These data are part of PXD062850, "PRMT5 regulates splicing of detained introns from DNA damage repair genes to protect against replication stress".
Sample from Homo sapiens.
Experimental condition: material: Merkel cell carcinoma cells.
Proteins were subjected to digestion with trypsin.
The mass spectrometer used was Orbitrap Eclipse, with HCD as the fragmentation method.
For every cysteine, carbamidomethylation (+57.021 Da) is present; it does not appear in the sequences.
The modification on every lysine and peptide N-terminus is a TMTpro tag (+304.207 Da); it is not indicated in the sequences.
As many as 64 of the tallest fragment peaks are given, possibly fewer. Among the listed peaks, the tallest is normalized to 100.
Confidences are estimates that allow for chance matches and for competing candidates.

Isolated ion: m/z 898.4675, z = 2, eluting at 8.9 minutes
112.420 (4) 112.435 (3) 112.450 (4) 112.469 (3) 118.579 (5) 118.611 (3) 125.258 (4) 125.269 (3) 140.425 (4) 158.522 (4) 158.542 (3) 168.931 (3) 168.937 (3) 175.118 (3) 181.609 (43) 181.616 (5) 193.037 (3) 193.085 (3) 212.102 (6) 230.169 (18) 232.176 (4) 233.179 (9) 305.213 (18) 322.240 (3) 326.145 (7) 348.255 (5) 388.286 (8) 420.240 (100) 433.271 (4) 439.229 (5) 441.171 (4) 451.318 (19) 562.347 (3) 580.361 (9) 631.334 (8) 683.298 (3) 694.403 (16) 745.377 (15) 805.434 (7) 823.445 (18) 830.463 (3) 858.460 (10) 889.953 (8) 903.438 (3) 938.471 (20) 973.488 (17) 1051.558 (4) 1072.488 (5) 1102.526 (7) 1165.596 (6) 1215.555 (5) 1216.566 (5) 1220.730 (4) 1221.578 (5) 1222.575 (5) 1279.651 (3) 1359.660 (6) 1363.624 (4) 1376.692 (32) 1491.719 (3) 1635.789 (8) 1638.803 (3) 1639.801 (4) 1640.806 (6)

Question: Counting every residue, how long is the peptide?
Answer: It contains 10 residues.

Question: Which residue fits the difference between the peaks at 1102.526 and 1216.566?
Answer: gap=114.040; residue=asparagine (N); residue mass=114.043

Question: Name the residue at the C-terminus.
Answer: Lysine (K)

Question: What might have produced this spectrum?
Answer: DPNNIDENEK [almost certain]

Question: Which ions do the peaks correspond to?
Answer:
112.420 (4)[unassigned] 112.435 (3)[unassigned] 112.450 (4)[unassigned] 112.469 (3)[unassigned] 118.579 (5)[unassigned] 118.611 (3)[unassigned] 125.258 (4)[unassigned] 125.269 (3)[unassigned] 140.425 (4)[unassigned] 158.522 (4)[unassigned] 158.542 (3)[unassigned] 168.931 (3)[unassigned] 168.937 (3)[unassigned] 175.118 (3)[unassigned] 181.609 (43)[unassigned] 181.616 (5)[unassigned] 193.037 (3)[unassigned] 193.085 (3)[unassigned] 212.102 (6)[int(PN)] 230.169 (18)[unassigned] 232.176 (4)[unassigned] 233.179 (9)[unassigned] 305.213 (18)[tag ion] 322.240 (3)[unassigned] 326.145 (7)[int(PNN)] 348.255 (5)[unassigned] 388.286 (8)[unassigned] 420.240 (100)[b1] 433.271 (4)[unassigned] 439.229 (5)[int(PNNI)] 441.171 (4)[unassigned] 451.318 (19)[y1] 562.347 (3)[y2-H2O] 580.361 (9)[y2] 631.334 (8)[b3] 683.298 (3)[int(PNNIDE)] 694.403 (16)[y3] 745.377 (15)[b4] 805.434 (7)[y4-H2O] 823.445 (18)[y4] 830.463 (3)[a5] 858.460 (10)[b5] 889.953 (8)[precursor-NH3++] 903.438 (3)[unassigned] 938.471 (20)[y5] 973.488 (17)[b6] 1051.558 (4)[y6] 1072.488 (5)[unassigned] 1102.526 (7)[b7] 1165.596 (6)[y7] 1215.555 (5)[unassigned] 1216.566 (5)[b8] 1220.730 (4)[unassigned] 1221.578 (5)[unassigned] 1222.575 (5)[unassigned] 1279.651 (3)[y8] 1359.660 (6)[y9-NH3] 1363.624 (4)[unassigned] 1376.692 (32)[y9] 1491.719 (3)[unassigned] 1635.789 (8)[unassigned] 1638.803 (3)[unassigned] 1639.801 (4)[unassigned] 1640.806 (6)[unassigned]

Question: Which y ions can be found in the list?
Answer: y1, y2, y3, y4, y5, y6, y7, y8 and y9.

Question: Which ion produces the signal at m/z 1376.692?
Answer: The peak at m/z 1376.692 belongs to y9, i.e. the last 9 residues (PNNIDENEK), charge 1+.